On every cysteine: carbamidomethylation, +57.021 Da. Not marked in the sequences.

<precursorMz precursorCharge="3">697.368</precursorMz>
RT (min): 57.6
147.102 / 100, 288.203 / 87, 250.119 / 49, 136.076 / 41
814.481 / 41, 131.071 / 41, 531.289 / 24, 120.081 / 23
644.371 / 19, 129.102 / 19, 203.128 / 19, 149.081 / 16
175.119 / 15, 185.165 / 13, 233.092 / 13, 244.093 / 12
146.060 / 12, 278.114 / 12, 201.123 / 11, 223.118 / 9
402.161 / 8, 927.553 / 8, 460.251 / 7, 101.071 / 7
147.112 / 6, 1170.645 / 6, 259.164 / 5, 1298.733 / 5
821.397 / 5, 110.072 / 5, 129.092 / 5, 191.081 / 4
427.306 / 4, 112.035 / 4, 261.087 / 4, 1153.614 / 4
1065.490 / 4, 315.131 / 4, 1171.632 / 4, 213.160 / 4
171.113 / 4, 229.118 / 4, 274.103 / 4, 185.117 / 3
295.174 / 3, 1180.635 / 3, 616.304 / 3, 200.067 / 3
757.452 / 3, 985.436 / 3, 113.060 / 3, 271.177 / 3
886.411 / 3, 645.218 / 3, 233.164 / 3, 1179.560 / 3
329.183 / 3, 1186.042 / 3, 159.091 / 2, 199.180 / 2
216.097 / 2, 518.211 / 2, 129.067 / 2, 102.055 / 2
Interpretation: NYSGEQIKNEIGLLAGDIR (99%)
Elemental formula: C90H148N26O31
Cleavages seen: 11 of 18
Source protein: 76K protein (TPE_0631, S5ZKQ0)
Precursor neutral mass: 2089.082 Da
Order not fixed by the main ion series: N1-Y2, S3-I7, N9-E10, G16-D17
Assigned peaks: 101.071 (imm Q) | 102.055 (imm E) | 129.067 (internal-AG) | 136.076 (imm Y) | 171.113 (internal-IG) | 175.119 (y1) | 201.123 (internal-DI-CO) | 216.097 (internal-NE-CO) | 229.118 (internal-DI) | 244.093 (internal-NE) | 250.119 (a2) | 261.087 (b2-NH3) | 271.177 (y2-NH3) | 274.103 (internal-SGE) | 278.114 (b2) | 288.203 (y2) | 315.131 (internal-GEQ) | 402.161 (internal-SGEQ) | 460.251 (y4) | 531.289 (y5) | 644.371 (y6) | 757.452 (y7) | 814.481 (y8) | 927.553 (y9) | 1153.614 (y11-NH3) | 1170.645 (y11) | 1298.733 (y12)

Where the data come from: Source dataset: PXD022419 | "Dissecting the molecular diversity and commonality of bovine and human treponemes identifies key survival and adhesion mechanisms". Conditions of this sample: organism: Treponema pedis; material: cell pellet. The digest was prepared with trypsin. Instrument = Q Exactive.